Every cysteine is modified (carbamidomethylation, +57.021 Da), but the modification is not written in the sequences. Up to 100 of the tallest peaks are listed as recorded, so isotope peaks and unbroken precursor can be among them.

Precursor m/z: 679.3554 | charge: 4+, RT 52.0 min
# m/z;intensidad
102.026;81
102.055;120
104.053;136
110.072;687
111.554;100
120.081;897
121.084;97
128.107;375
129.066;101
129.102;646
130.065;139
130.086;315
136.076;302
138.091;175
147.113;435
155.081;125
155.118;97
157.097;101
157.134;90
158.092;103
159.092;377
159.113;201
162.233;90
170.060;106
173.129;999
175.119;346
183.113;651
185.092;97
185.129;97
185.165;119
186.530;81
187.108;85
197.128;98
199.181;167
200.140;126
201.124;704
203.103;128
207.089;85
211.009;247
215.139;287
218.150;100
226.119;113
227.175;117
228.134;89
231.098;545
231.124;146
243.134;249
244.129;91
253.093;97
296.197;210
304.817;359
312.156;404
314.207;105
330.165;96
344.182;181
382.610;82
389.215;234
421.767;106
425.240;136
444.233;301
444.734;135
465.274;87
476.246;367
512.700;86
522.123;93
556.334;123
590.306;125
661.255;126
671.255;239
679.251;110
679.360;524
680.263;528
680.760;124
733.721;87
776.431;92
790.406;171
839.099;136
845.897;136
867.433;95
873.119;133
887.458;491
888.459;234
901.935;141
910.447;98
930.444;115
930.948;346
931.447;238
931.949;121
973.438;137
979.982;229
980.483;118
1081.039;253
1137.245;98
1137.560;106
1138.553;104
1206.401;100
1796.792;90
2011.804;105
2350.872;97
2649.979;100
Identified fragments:
y1 +K: 147.113
y2(2+) +Q: 138.091
y4 +GG: 389.215
y5 +S: 476.246
y8 +SNL: 790.406
y9 +P: 887.458
y9(2+): 444.233
y11 +SY: 1137.560
y17(2+): 901.935
y18(2+) +G: 930.444
y19(2+) +V: 979.982
b2 +VT: 201.124
b3 +E: 330.165
b5 +LL: 556.334
y1-H2O: 129.102
y1-NH3: 130.086
b2-H2O: 183.113
b3-H2O: 312.156
b4-H2O: 425.240
a2: 173.129
p(4+): 679.360
internal-GLG: 228.134
internal-LLS-H2O: 296.197
internal-LLS: 314.207
internal-TEL: 344.182
E immonium: 102.055
H immonium: 110.072
Y immonium: 136.076
y9(2+)+i: 444.734
y9+i: 888.459
y19(2+)+i: 980.483
y11+i: 1138.553
Candidate: VTELLSLVGLGDKHDSYPSNLSGGQK
Confidence: 99%
Runners-up: n/a
Monoisotopic mass: 2713.3923 Da; Precursor error: +0.1 ppm; Matched intensity: 46%; Protein match: Methionine import ATP-binding protein MetN (metN, P63356); Location: 121-146; Species: Escherichia coli; Neutral mass: 2713.392 Da; Order taken from the database: V1-T2, S6-L7, L10-D15, S16-Y17, S19-L21

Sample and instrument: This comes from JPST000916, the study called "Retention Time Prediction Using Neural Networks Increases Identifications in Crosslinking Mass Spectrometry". The material is from Escherichia coli. Experimental condition: strain: K-12 BW25113; material: cell lysate (soluble high molecular weight proteome); treatment: crosslinked with disuccinimidyl suberate; extract: SEC fractions pooled, SCX and hSAX fractionation; fraction: SCX 18, hSAX 10. The digesting enzyme was trypsin. The instrument was Q Exactive.